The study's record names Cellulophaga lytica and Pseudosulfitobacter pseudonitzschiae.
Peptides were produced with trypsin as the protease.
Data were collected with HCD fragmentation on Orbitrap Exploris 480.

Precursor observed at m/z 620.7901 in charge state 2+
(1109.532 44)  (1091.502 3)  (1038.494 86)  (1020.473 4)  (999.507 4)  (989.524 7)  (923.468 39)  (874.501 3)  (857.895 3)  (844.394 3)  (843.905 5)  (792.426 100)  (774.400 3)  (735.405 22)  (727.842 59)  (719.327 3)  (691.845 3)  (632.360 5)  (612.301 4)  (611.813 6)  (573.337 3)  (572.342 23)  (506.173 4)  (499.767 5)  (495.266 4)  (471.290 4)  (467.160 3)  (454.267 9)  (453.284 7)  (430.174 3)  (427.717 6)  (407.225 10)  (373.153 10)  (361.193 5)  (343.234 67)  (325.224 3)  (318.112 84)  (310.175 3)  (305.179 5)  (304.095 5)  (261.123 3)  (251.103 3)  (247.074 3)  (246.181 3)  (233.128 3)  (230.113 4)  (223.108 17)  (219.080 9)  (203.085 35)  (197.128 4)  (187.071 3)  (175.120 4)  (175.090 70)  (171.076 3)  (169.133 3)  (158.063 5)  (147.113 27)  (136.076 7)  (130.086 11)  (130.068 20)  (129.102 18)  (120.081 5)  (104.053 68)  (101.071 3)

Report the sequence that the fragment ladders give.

At charge 2+, a precursor m/z of 620.7901 gives a neutral mass of 1239.566 Da.

Beginning at water plus a proton (19.018), read the y ions from the C-terminus:
y1 147.113: +128.095 = K
y2 246.181: +99.068 = V
y3 343.234: +97.053 = P
y4 471.290: +128.056 = Q
y5 572.342: +101.052 = T
y6 735.405: +163.063 = Y
y7 792.426: +57.021 = G
y8 923.468: +131.042 = M
y9 1038.494: +115.026 = D
y10 1109.532: +71.038 = A
Whole peptide (MH+) minus the last y ion: 131.04 = M

b ladder from the N-terminus, baseline proton = 1.007:
b2 203.085: +202.078 = a gap, perhaps A + M, or C + V, or D + S, or T + T
b3 318.112: +115.027 = D
b5 506.173: +188.061 = a gap, perhaps G + M, or S + T

The match is MADMGYTQPVK (calculated mass 1239.563 Da).

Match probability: 99%
Labelled peaks:
101.071: immonium Q
104.053: immonium M
129.102: y1-H2O
130.086: y1-NH3
136.076: immonium Y
147.113: y1
169.133: internal PV-CO
175.090: a2
187.071: internal AD
197.128: internal PV
203.085: b2
219.080: internal DM-CO
230.113: internal TQ
246.181: y2
247.074: internal DM
304.095: internal DMG
318.112: b3
325.224: y3-H2O
343.234: y3
453.284: y4-H2O
454.267: y4-NH3
467.160: internal DMGY
471.290: y4
506.173: b5
572.342: y5
735.405: y6
792.426: y7
923.468: y8
1038.494: y9
1109.532: y10